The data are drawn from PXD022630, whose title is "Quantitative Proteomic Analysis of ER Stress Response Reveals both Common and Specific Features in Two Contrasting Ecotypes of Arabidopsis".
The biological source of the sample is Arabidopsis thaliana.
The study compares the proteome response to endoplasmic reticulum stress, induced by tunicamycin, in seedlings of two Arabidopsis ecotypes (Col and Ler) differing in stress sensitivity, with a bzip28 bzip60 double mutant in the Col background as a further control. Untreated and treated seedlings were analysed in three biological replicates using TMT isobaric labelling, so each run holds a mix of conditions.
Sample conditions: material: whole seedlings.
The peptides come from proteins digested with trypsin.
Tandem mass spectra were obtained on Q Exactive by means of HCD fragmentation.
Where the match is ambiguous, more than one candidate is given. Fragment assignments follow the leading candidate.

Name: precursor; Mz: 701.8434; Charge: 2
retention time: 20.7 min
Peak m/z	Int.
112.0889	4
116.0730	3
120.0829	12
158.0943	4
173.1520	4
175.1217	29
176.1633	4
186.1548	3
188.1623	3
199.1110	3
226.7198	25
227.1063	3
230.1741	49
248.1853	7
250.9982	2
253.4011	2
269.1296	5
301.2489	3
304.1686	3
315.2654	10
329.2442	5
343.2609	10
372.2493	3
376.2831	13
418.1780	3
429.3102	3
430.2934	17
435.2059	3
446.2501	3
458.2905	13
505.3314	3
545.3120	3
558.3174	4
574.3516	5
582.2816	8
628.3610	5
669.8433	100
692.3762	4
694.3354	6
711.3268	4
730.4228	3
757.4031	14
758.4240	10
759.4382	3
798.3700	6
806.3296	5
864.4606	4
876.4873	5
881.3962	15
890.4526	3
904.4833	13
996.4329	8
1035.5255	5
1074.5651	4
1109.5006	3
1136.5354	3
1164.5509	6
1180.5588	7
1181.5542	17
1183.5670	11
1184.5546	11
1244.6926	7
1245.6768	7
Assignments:
- 175.1217: y1 +R
- 304.1686: y2 +E
- 435.2059: y3 +M
- 582.2816: y4 +F
- 711.3268: y5 +E
- 798.3700: y6 +S
- 343.2609: b1 +(+229.16)-L
- 458.2905: b2 +D
- 692.3762: b4 +M(+15.99)S
- 158.0943: y1-NH3
- 418.1780: y3-NH3
- 881.3962: y7-CH4SO
- 996.4329: y8-CH4SO
- 628.3610: b4-CH4SO
- 757.4031: b5-CH4SO
- 904.4833: b6-CH4SO
- 1035.5255: b7-CH4SO
- 315.2654: a1
- 430.2934: a2
- 669.8433: parent-CH4SO²⁺
- 112.0889: R-NH3 immonium
- 120.0829: F immonium
- 230.1741: tag ion
Match: (+229.16)-LDM(+15.99)SEFMER
Estimated confidence: very high, 99%
Next best: none
Chemical formula: C56[13C]4H96N13[15N]O20S2 | Calculated monoisotopic mass: 1401.6471 Da | Error: +17.9 ppm | Intensity explained: 60% | Bonds covered: 8 of 8 | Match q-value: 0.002 | Neutral mass: 1401.672 Da | Residues the ladder does not order: none